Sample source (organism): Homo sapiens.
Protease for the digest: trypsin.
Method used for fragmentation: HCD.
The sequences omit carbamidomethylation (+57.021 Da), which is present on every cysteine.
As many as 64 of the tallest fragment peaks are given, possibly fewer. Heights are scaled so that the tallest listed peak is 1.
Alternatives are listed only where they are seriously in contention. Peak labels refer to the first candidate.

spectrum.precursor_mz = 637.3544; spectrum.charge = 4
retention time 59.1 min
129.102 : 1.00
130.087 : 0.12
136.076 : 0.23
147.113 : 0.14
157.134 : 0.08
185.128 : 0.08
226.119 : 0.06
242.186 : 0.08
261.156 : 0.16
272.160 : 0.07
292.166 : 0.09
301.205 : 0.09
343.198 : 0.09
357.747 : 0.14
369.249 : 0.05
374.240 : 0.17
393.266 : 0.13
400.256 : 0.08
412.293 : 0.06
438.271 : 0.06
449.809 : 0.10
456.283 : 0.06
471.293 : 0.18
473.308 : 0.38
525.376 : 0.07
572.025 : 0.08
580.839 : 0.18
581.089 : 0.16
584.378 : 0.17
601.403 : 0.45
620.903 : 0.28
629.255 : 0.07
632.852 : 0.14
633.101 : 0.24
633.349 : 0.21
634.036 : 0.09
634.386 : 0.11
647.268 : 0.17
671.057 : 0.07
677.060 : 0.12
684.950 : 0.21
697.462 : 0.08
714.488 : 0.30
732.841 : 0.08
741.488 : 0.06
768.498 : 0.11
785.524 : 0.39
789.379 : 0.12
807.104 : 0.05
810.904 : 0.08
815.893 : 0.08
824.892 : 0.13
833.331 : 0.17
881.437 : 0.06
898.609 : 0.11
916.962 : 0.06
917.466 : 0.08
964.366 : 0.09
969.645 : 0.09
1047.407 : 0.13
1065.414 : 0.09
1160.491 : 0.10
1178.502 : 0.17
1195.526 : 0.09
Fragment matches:
y1-H2O	129.102
y1-NH3	130.087
immonium Y	136.076
y1	147.113
int AL-CO	157.134
int AL	185.128
int LK	242.186
y2	261.156
int SAL	272.160
int YK	292.166
y5++	301.205
int SALA	343.198
y6++	357.747
int ALAL	369.249
y3	374.240
y7++	393.266
int LKSA	400.256
int AIKV	412.293
y8++	449.809
y4-NH3	456.283
y4	473.308
y16+++	572.025
y21++++	580.839
y21++++ iso1	581.089
y5-NH3	584.378
y5	601.403
y12++	620.903
b5-H2O	629.255
p-H2O++++	632.852
p-NH3++++	633.101
p-NH3++++ iso1	633.349
b5	647.268
y19+++	677.060
y13++	684.950
y6-NH3	697.462
y6	714.488
b13++	732.841
y14++	741.488
y7-NH3	768.498
y7	785.524
b14++	789.379
b15-H2O++	815.893
b15++	824.892
b7	833.331
b16++	881.437
y8	898.609
b17++	916.962
b17++ iso1	917.466
b8	964.366
y9	969.645
b9-H2O	1047.407
b9	1065.414
b10-H2O	1160.491
b10	1178.502
Ranked matches:
  [Gln->pyro-Glu]-QDYKEGEMTLKSALALAIKVLNK (confidence 0.99)
PTMs: cyclisation to pyroglutamate on the N-terminus
Calculated monoisotopic mass: 2545.3826 Da
Precursor mass error: +2.3 ppm
From protein: Proteasome subunit alpha type-4 (PSMA4, P25789)
Organism: Homo sapiens